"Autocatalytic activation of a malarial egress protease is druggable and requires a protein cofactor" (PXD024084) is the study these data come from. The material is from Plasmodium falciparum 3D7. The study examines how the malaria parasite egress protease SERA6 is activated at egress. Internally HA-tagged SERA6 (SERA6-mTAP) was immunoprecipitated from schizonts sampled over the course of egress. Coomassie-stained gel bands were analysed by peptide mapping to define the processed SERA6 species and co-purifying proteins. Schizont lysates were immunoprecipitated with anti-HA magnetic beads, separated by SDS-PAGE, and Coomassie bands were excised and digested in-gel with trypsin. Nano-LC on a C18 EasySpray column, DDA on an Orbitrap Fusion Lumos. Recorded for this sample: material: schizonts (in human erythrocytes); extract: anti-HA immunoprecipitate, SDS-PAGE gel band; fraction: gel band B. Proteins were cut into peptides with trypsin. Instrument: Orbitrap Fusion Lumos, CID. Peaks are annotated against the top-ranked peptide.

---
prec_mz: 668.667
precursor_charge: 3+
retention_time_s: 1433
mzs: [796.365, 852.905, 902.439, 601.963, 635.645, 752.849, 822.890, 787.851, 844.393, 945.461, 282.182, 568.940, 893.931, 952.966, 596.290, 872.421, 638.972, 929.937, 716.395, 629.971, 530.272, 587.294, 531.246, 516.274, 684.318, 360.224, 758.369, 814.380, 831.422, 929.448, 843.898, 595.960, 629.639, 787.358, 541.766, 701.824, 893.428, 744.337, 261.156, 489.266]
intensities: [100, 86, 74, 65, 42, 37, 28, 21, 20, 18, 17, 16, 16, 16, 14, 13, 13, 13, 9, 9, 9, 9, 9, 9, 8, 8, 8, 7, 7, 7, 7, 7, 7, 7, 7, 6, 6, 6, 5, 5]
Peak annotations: none made
Best hit: unassigned